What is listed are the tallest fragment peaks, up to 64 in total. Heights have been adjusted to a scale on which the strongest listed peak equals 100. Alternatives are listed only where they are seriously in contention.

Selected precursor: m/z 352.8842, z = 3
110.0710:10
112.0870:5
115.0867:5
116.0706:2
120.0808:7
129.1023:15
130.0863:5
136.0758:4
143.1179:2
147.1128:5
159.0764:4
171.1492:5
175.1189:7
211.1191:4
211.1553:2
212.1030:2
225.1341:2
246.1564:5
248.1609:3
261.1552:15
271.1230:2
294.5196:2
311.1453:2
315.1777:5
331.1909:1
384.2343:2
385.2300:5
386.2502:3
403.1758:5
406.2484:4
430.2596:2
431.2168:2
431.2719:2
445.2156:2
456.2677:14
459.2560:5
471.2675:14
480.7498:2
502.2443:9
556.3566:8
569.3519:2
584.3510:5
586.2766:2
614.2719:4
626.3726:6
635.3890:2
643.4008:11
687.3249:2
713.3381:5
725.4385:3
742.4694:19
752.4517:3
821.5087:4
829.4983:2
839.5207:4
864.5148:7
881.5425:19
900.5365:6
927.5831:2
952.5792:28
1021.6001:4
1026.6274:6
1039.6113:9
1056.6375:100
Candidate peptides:
1. SARVGLARAR (99%)
Modified residues: none; Monoisotopic mass: 1055.6312 Da; Mass error: -0.4 ppm; Share of listed intensity explained: 61%; Protein match: Napsin-A (NAPSA, O96009); Location: 393-402
Peak assignments:
precursor	1056.6375
y9-NH3	952.5792
y8-NH3	881.5425
y7	742.4694
y4-NH3	456.2677
b5	471.2675
y6	643.4008
a6	556.3566
y1	175.1189
b9-H2O	864.5148
y6-NH3	626.3726
b6	584.3510
b3	315.1777
imm. R-NH3	112.0870
y3-NH3	385.2300
y2	246.1564
b2	159.0764
b8^2	406.2484
y7^3	248.1609
y7-NH3	725.4385
internal ARVG	384.2343
y5-NH3	569.3519

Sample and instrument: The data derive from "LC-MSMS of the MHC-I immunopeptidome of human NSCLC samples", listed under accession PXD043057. This sample is of Homo sapiens origin. The sample: material: lung tumor tissue; clinical group: non-small cell lung carcinoma; extract: MHC class I immunoprecipitation (W6/32), eluted peptides. Protease digestion: not performed. Spectra were acquired on orbitrap.